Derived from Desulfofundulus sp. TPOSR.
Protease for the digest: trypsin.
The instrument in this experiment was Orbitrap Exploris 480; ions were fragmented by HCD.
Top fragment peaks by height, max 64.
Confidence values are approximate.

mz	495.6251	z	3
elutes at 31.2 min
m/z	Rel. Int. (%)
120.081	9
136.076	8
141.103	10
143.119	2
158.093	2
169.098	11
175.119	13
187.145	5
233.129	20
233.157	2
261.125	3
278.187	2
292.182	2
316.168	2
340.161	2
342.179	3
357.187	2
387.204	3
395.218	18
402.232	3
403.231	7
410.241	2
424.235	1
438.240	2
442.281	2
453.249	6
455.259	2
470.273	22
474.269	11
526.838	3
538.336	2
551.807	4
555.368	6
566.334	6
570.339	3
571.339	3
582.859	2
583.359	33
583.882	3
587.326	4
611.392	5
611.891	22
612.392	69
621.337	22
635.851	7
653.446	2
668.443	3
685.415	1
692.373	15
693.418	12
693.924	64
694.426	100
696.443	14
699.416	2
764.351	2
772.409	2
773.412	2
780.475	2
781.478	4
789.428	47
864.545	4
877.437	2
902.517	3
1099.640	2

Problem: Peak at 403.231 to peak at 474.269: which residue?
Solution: For a gap of 71.038, the match is alanine (A), with residue mass 71.037.

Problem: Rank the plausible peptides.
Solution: KGGNLIIPAFAVER
Estimated probability: 99%

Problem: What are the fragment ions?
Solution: 789.428 [y7], 583.359 [b6], 470.273 [b5], 621.337 [y5], 395.218 [y7²⁺], 692.373 [y6], 696.443 [b7], 175.119 [y1], 474.269 [y4], 169.098 [b2-NH3], 120.081 [imm. F], 403.231 [y3], 566.334 [b6-NH3], 453.249 [b5-NH3], 668.443 [a7], 387.204 [internal PAFA], 342.179 [internal GGNL], 902.517 [y8], 442.281 [a5], 316.168 [internal PAF], 158.093 [y1-NH3], 357.187 [b4], 292.182 [b6²⁺], 340.161 [b4-NH3], 772.409 [y7-NH3]

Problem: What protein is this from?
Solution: Metallo-beta-lactamase family protein (SAMN02745219_00658, A0A1M6CFG6, Desulfofundulus thermosubterraneus), residues 239 to 252.

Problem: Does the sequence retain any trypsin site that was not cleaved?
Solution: Yes, 1; the enzyme did not cut after K1.

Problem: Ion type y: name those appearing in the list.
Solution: y1, y3, y4, y5, y6, y7 and y8.

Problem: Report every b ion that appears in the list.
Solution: b4, b5, b6 and b7.